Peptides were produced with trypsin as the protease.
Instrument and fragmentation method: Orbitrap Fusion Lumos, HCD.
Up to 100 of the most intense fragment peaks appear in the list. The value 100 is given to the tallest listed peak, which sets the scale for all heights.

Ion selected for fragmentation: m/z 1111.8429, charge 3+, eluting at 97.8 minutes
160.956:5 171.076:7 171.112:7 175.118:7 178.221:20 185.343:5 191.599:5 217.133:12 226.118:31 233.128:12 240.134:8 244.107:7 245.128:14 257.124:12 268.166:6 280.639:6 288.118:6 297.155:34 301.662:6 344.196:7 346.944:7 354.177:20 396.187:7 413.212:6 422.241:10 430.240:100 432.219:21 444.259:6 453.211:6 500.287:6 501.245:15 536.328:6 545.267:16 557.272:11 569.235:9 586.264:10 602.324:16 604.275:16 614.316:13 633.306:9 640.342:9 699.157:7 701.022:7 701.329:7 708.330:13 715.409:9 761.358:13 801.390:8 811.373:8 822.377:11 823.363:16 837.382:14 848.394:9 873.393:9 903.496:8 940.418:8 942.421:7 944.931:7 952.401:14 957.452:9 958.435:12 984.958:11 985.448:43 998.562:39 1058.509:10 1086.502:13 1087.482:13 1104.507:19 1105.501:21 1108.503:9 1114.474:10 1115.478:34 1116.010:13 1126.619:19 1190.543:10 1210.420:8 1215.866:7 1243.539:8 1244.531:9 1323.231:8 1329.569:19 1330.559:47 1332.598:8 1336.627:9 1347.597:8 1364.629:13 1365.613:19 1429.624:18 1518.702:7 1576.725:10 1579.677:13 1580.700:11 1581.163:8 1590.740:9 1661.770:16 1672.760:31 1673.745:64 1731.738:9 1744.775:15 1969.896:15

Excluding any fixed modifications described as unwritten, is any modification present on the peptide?
Yes, specifically deamidation on N22.

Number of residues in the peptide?
28 residues in total.

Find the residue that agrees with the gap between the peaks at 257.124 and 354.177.
The observed gap, 97.053, agrees with the residue mass of proline (P), 97.053.

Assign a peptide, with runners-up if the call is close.
QQPSYPQQFPYPQAPFVSQYEN[Deamidated]YDPASR
Reliability: 98%

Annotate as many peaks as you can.
y1+ 175.118
y4+ 430.240
y5+ 545.267
y6+ 708.330
y7+ 823.363
y8+ 952.401
y9+ 1115.478
y10+ 1243.539
y11+ 1330.559
y12+ 1429.624
y14+ 1673.745
y14++ 837.382
y15+ 1744.775
y17+ 1969.896
y17++ 985.448
y23++ 1365.613
b2+ 257.124
b3+ 354.177
b5+ 604.275
b6+ 701.329
b8+ 957.452
b9+ 1104.507
b11+ 1364.629
y2-NH3+ 245.128
y4-NH3+ 413.212
b5-H2O+ 586.264
b7-H2O+ 811.373
b8-NH3+ 940.418
b9-H2O+ 1086.502
b9-NH3+ 1087.482
b11-NH3+ 1347.597
a11+ 1336.627
internal QP 226.118
internal PQA 297.155
internal PFV 344.196
internal PQQF 501.245
internal PYPQA 557.272
internal PQAPFV 640.342
internal PQQFPY 761.358
b9+ isotope 1105.501
y10+ isotope 1244.531

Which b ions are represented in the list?
b2, b3, b5, b6, b8, b9 and b11.

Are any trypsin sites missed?
Count: 0.

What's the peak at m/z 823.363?
For m/z 823.363, the assignment is y7+: the last 7 residues (NYDPASR), charge 1+.

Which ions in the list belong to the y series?
y1, y4, y5, y6, y7, y8, y9, y10, y11, y12, y14, y15, y17 and y23.